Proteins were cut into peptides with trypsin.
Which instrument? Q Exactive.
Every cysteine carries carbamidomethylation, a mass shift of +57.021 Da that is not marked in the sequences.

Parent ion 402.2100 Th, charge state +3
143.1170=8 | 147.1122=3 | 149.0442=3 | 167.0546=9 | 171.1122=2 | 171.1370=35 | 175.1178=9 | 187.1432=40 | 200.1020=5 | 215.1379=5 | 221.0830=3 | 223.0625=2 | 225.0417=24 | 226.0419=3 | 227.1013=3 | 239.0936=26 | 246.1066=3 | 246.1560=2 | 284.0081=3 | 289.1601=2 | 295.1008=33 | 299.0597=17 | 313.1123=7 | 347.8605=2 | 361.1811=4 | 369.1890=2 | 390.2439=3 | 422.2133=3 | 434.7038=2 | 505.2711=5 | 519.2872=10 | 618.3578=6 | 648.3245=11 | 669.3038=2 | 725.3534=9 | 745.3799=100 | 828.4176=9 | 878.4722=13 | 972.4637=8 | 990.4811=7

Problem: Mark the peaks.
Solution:
y1 +R 175.1178
y3 +SK 390.2439
y4 +E 519.2872
y5 +E 648.3245
y6 +P 745.3799
y9 +SGT 990.4811
b2 +TL 215.1379
y7-H2O 828.4176
y9-H2O 972.4637
a2 187.1432
int. PE 227.1013
int. SGT 246.1066

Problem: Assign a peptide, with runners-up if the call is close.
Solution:
  TLSGTPEESKR [0.99]

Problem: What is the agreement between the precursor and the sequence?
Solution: The deviation from the calculated m/z of 402.2105 is -1.1 ppm.

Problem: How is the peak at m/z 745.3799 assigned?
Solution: The peak at m/z 745.3799 comes from y6, that is, the last 6 residues (PEESKR), charge 1+.

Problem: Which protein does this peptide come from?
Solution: Isoform 4 of Collagen alpha-3(VI) chain (COL6A3, P12111-4), residues 219 to 229.

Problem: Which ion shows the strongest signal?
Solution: m/z: 745.3799 | Ion: y6 | Description: the last 6 residues (PEESKR), charge 1+